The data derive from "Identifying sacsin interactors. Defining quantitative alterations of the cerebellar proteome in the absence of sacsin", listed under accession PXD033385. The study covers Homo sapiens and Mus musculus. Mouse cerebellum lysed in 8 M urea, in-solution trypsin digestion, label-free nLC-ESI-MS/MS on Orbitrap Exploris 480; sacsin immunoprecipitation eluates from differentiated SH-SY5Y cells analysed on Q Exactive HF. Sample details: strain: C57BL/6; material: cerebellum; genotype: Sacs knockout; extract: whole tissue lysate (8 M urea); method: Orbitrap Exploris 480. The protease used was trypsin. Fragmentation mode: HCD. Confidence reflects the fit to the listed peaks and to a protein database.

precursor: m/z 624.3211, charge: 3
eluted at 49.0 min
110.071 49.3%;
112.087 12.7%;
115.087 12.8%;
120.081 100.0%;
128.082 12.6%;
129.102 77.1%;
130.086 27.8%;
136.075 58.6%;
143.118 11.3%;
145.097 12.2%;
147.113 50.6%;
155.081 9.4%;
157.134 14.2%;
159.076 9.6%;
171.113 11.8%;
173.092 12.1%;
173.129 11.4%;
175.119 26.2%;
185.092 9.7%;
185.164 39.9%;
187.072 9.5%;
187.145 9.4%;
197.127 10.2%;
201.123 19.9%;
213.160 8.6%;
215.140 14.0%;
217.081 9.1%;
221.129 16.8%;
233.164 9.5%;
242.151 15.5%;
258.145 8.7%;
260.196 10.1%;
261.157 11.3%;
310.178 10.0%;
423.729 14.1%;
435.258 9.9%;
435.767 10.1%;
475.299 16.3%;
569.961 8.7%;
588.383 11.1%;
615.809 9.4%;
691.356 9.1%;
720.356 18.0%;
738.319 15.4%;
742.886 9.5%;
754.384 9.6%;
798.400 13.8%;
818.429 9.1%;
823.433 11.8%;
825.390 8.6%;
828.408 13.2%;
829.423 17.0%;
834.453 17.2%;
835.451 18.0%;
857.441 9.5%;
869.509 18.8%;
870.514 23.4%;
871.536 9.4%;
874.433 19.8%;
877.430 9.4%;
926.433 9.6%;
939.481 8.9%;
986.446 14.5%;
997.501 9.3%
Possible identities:
1. ASISRDPFYDMLATRK	90%
Formula: C82H131N23O25S
Calculated mass: 1869.9407 Da
Bond coverage: 6 of 15
Stretches of unproven order: A1-S2, I3-F8, D10-M11, A13-R15
Assignments: 112.09 imm. R-17 | 120.08 imm. F | 129.10 y1-18 | 130.09 y1-17 | 136.08 imm. Y | 147.11 y1 | 159.08 b2 | 475.30 y4 | 588.38 y5 | 834.45 y7 | 835.45 y7 M+1 | 874.43 b8 | 997.50 y8